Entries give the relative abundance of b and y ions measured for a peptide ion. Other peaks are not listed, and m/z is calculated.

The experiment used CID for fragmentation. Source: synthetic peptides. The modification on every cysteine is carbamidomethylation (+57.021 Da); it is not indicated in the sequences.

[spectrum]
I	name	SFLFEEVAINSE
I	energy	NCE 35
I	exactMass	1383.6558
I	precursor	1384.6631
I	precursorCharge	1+
ProductMz  I(rel)  Annotation
624.303  1  b5
632.325  2  y6
753.345  3  b6
761.368  3  y7
852.414  19  b7
890.410  2  y8
923.451  62  b8
1036.535  100  b9
1037.479  13  y9
1150.578  18  b10
1237.610  50  b11

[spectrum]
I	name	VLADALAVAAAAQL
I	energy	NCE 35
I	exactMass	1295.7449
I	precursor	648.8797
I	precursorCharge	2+
ProductMz  I(rel)  Annotation
260.160  5  y2
284.197  1  b3
331.198  4  y3
399.224  2  b4
402.235  9  y4
470.261  4  b5
473.272  16  y5
544.309  87  y6
583.345  54  b6
654.382  6  b7
714.414  13  y8
753.451  100  b8
824.488  21  b9
827.499  3  y9
895.525  19  b10
898.536  2  y10
966.562  13  b11
1013.563  2  y11
1037.599  12  b12
1165.658  6  b13

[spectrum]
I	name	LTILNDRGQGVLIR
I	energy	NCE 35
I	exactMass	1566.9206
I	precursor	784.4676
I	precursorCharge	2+
ProductMz  I(rel)  Annotation
288.203  3  y2
328.223  3  b3
371.732  2  y7(2+)
401.287  10  y3
413.743  2  b7(2+)
441.307  15  b4
442.253  4  b8(2+)
449.783  100  y8(2+)
500.355  4  y4
507.296  4  y9(2+)
534.793  2  b10(2+)
555.350  6  b5
557.377  13  y5
564.318  4  y10(2+)
584.328  6  b11(2+)
620.860  8  y11(2+)
640.870  3  b12(2+)
670.377  9  b6
677.402  5  y12(2+)
685.436  8  y6
697.412  4  b13(2+)
727.926  5  y13(2+)
742.457  42  y7
826.478  13  b7
883.500  4  b8
898.558  12  y8
1011.558  9  b9
1013.585  2  y9
1068.580  11  b10
1167.648  20  b11
1280.732  17  b12
1393.816  35  b13

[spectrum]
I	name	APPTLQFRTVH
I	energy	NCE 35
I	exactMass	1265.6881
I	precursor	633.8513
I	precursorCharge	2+
ProductMz  I(rel)  Annotation
255.145  2  y2
266.150  1  b3
356.193  2  y3
367.198  3  b4
480.282  9  b5
501.280  4  y8(2+)
506.782  3  b9(2+)
512.294  10  y4
549.806  33  y9(2+)
556.317  9  b10(2+)
598.333  100  y10(2+)
608.340  9  b6
659.362  17  y5
755.409  5  b7
787.421  26  y6
900.505  9  y7
911.510  5  b8
1001.553  7  y8
1012.557  4  b9
1098.605  57  y9
1111.626  50  b10

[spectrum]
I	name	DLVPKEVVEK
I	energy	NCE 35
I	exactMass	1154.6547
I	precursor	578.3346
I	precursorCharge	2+
ProductMz  I(rel)  Annotation
229.118  28  b2
276.155  1  y2
328.187  8  b3
366.219  2  y6(2+)
375.224  1  y3
414.745  41  y7(2+)
464.279  25  y8(2+)
474.292  3  y4
520.821  10  y9(2+)
553.334  5  b5
603.335  4  y5
682.377  7  b6
731.430  3  y6
781.445  1  b7
828.483  100  y7
880.514  1  b8
927.551  4  y8
1009.556  2  b9